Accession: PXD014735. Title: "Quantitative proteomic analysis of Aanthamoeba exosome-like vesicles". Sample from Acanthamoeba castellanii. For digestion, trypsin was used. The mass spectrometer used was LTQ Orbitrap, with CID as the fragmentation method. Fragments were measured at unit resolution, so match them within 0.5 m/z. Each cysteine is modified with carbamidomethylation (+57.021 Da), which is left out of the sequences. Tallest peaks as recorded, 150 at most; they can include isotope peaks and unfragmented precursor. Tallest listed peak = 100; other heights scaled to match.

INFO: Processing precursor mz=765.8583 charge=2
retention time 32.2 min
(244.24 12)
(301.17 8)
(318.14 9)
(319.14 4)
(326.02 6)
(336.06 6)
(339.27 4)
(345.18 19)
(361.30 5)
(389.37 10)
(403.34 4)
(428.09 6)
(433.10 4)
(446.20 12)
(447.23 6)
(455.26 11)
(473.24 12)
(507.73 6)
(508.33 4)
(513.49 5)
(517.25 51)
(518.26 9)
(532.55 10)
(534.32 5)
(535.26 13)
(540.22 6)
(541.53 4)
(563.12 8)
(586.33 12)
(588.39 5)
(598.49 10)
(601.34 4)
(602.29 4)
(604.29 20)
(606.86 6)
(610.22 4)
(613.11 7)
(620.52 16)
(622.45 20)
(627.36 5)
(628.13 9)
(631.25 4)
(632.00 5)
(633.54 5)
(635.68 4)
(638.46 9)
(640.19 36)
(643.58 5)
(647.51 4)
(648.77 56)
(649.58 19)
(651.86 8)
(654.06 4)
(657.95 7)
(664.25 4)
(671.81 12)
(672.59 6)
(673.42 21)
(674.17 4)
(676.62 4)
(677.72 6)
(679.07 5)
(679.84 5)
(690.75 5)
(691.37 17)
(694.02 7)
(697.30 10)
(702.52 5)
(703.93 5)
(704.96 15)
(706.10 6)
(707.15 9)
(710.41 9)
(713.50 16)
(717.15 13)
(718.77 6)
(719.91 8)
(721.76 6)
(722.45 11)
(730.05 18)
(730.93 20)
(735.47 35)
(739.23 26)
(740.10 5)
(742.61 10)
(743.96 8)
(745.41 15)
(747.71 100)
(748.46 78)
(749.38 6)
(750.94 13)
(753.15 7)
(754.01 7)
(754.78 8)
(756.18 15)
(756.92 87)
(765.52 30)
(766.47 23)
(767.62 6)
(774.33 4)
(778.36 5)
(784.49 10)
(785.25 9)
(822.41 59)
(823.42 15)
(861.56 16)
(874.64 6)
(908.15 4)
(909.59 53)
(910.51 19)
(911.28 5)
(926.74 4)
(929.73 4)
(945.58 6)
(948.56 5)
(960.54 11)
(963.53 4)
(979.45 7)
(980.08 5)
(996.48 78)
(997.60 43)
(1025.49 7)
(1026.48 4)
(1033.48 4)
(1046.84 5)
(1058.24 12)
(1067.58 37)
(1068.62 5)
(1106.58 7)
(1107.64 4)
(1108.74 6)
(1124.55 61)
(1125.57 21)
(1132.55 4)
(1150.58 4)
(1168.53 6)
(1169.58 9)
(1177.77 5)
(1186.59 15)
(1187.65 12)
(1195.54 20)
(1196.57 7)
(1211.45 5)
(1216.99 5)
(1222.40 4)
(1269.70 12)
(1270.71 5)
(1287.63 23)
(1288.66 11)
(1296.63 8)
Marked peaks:
- 244.24: y2
- 318.14: b3-18
- 345.18: y3
- 446.20: b5-18
- 455.26: y4-18 or y8^2+
- 473.24: y4
- 517.25: b6-18
- 518.26: b6-18 iso1
- 535.26: b6
- 598.49: y12^2+
- 604.29: b7-18
- 620.52: y5
- 622.45: b7
- 648.77: y13^2+
- 691.37: b8-18
- 722.45: y14^2+
- 735.47: y6
- 756.92: parent-18^2+
- 778.36: b9-18
- 822.41: y7
- 823.42: y7 iso1
- 909.59: y8
- 910.51: y8 iso1
- 979.45: y9-17
- 996.48: y9
- 997.60: y9 iso1
- 1067.58: y10
- 1068.62: y10 iso1
- 1106.58: y11-18
- 1124.55: y11
- 1125.57: y11 iso1
- 1168.53: b12-18
- 1169.58: b12-17
- 1186.59: b12
- 1187.65: b12 iso1
- 1195.54: y12
- 1196.57: y12 iso1
- 1287.63: b13
- 1288.66: b13 iso1
- 1296.63: y13
Peptide call: SFTAGASSSDFQTPK
Confidence in the match: 99%
Next best: none found
Elemental formula: C66H99N17O25
Precursor error: +1.5 ppm
Matched intensity: 48%
Bonds covered: 13 of 14
Species: Acanthamoeba castellanii
Neutral mass: 1529.702 Da
Order not fixed by the main ion series: P14-K15